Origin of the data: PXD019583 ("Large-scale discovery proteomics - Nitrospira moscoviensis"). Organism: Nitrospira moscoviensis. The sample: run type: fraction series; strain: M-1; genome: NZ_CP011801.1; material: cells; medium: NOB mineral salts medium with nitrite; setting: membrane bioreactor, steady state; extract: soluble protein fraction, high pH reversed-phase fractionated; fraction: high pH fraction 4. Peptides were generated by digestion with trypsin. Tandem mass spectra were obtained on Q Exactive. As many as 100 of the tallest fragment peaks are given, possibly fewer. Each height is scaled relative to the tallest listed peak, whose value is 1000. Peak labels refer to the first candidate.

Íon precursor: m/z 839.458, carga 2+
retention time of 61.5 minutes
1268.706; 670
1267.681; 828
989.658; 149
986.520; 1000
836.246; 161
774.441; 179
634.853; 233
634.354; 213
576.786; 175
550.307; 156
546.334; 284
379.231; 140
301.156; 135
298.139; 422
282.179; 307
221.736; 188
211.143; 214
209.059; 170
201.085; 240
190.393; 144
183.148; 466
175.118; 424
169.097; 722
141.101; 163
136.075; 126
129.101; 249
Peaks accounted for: {"y1 +R": 175.118, "y5": 546.334, "y7 +LD": 774.441, "y9 +PD": 986.520, "y10++ +L": 550.307, "y12 +PA": 1267.681, "y12++": 634.354, "b2 +AE": 201.085, "b3 +P": 298.139, "internal PA-CO": 141.101, "internal PA": 169.097, "internal PL-CO": 183.148, "internal PL": 211.143, "internal LPA": 282.179, "internal PLPA": 379.231, "y12++ iso1": 634.853}
Peptide matches:
1. AEPLPALPDLDSGKVR | 99%
PTMs: none; Calculated mass: 1676.9097 Da; Share of listed intensity explained: 73%; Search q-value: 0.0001; Protein: Uncharacterized protein (NITMOv2_0316, A0A0K2G7A8); Protein positions: 39-54; Observed mass: 1676.901 Da; Residues the ladder does not order: A1-E2, P5-A6, P8-D9, L10-D11, S12-V15